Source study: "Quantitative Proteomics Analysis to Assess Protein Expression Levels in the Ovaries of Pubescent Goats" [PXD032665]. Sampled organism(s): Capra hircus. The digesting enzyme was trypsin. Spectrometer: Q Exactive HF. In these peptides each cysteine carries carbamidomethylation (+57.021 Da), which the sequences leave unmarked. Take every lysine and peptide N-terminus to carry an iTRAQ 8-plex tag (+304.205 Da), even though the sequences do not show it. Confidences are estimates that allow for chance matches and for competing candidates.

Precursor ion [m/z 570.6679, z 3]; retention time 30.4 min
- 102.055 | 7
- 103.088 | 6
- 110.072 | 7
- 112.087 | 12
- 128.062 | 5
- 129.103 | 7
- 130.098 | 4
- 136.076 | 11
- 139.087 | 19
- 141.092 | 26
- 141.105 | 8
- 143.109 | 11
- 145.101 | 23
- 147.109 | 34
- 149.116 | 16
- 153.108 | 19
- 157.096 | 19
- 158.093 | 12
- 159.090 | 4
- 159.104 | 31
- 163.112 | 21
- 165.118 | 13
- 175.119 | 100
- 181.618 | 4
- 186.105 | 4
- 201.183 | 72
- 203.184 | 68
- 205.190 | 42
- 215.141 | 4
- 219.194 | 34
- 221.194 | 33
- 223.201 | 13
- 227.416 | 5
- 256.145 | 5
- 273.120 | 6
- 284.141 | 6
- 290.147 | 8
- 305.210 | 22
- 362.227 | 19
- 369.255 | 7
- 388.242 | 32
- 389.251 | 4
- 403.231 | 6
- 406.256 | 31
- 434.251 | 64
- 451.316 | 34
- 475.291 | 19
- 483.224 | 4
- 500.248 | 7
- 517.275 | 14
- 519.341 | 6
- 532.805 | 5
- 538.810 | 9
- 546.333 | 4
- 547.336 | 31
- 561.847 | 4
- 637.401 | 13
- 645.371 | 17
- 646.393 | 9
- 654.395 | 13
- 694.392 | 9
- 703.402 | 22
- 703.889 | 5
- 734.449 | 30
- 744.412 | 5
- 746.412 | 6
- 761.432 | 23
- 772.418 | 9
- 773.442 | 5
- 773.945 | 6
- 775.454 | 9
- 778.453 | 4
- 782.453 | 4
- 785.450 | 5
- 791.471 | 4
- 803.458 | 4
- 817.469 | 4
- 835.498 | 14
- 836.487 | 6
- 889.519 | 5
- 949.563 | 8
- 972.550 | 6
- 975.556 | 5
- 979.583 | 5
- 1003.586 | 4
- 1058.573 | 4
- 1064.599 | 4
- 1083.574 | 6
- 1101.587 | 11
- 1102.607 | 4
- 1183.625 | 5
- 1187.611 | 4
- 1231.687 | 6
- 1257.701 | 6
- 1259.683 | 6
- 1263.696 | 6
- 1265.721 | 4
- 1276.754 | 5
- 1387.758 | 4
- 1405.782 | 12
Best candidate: ELVDKNIDR - 99%
Molecular formula: C60[13C]14H128N20[15N]2O23; Monoisotopic mass: 1708.9933 Da; Intensity explained: 27%; Species: Capra hircus; Precursor neutral mass: 1708.982 Da
Peak annotations:
- 102.055: imm E
- 112.087: imm R-NH3
- 158.093: y1-NH3
- 175.119: y1
- 273.120: y2-NH3
- 290.147: y2
- 403.231: y3
- 406.256: a1
- 434.251: b1
- 475.291: y5²⁺
- 500.248: y4-NH3
- 517.275: y4
- 519.341: a2
- 532.805: y6²⁺
- 547.336: b2
- 654.395: b6²⁺
- 761.432: b4
- 949.563: y5
- 1064.599: y6
- 1276.754: y8